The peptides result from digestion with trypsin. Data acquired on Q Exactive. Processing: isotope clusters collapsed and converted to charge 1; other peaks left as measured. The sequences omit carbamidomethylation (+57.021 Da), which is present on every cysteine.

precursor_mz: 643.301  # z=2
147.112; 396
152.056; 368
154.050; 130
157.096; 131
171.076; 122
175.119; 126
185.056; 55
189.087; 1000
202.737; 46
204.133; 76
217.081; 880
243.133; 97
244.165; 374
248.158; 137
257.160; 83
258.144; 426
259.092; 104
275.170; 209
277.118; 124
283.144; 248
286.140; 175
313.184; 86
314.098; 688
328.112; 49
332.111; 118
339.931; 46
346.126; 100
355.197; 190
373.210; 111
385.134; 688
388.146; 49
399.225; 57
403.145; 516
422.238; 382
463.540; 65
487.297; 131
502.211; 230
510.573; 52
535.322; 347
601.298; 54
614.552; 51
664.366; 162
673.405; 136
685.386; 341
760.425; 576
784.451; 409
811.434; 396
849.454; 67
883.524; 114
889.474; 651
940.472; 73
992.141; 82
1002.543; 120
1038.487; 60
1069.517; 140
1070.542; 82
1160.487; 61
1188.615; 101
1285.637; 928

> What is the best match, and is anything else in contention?
SEEEFELFQK
Est. probability: 99%

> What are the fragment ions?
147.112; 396 [y1]
152.056; 368 [?]
154.050; 130 [?]
157.096; 131 [?]
171.076; 122 [?]
175.119; 126 [?]
185.056; 55 [?]
189.087; 1000 [a2]
202.737; 46 [?]
204.133; 76 [?]
217.081; 880 [b2]
243.133; 97 [?]
244.165; 374 [?]
248.158; 137 [?]
257.160; 83 [y2-H2O]
258.144; 426 [y2-NH3]
259.092; 104 [?]
275.170; 209 [y2]
277.118; 124 [?]
283.144; 248 [?]
286.140; 175 [?]
313.184; 86 [?]
314.098; 688 [?]
328.112; 49 [b3-H2O]
332.111; 118 [?]
339.931; 46 [?]
346.126; 100 [b3]
355.197; 190 [?]
373.210; 111 [?]
385.134; 688 [?]
388.146; 49 [?]
399.225; 57 [?]
403.145; 516 [?]
422.238; 382 [y3]
463.540; 65 [?]
487.297; 131 [?]
502.211; 230 [?]
510.573; 52 [?]
535.322; 347 [y4]
601.298; 54 [?]
614.552; 51 [?]
664.366; 162 [y5]
673.405; 136 [?]
685.386; 341 [?]
760.425; 576 [?]
784.451; 409 [?]
811.434; 396 [y6]
849.454; 67 [?]
883.524; 114 [?]
889.474; 651 [?]
940.472; 73 [y7]
992.141; 82 [?]
1002.543; 120 [?]
1038.487; 60 [?]
1069.517; 140 [y8]
1070.542; 82 [?]
1160.487; 61 [?]
1188.615; 101 [?]
1285.637; 928 [?]

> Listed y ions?
y1, y2, y3, y4, y5, y6, y7 and y8.

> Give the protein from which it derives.
Prion-like-(Q/N-rich)-domain-bearing protein (pqn-15, P91094), residues 1714 to 1723.

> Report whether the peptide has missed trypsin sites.
No, none.